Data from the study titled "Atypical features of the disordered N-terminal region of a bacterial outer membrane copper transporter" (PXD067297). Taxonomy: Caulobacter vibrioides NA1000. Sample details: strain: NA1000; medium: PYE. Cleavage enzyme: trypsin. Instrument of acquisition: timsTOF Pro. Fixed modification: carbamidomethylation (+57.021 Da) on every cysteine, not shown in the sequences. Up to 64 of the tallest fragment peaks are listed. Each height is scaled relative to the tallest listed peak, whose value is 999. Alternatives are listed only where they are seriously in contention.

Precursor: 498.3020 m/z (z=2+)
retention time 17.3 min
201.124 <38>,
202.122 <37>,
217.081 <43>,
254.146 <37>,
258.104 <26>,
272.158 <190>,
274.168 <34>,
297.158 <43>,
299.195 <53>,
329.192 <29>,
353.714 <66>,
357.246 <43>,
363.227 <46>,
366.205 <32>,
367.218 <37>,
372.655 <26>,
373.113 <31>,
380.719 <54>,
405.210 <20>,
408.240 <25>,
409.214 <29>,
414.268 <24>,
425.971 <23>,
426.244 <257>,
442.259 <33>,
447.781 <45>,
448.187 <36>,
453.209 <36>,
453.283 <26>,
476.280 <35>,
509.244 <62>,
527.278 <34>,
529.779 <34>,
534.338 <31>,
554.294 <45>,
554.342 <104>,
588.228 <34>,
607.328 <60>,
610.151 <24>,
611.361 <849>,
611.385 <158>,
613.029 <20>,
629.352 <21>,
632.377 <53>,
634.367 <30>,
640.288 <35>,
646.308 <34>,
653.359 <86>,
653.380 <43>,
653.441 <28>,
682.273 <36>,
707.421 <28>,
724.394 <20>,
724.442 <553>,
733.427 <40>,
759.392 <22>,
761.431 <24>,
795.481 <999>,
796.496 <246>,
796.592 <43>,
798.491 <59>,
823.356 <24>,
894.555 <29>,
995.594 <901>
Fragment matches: b2 = 201.124; b3-H2O = 254.146; b3 = 272.158; y3 = 329.192; b8-H2O++ = 353.714; y4-NH3 = 409.214; a5 = 414.268; y4 = 426.244; b5 = 442.259; y9++ = 447.781; y5 = 554.342; y6 = 611.361; b8-NH3 = 707.421; b8 = 724.442; y8 = 795.481; y9 = 894.555; p = 995.594
Putative IDs:
- TVAIGKPGPR (prob. 99%)
Modified residues: none | Molecular formula: C44H78N14O12 | Theoretical neutral mass: 994.5924 Da | Cleavages seen: 8 of 9 | From protein: NAD/mycothiol-dependent formaldehyde dehydrogenase (CCNA_03124, A0A0H3CBH0) | Position in protein: 17-26 | Precursor neutral mass: 994.589 Da | Termini: one end was not made by the enzyme | Residues whose order the peaks leave open: P9-R10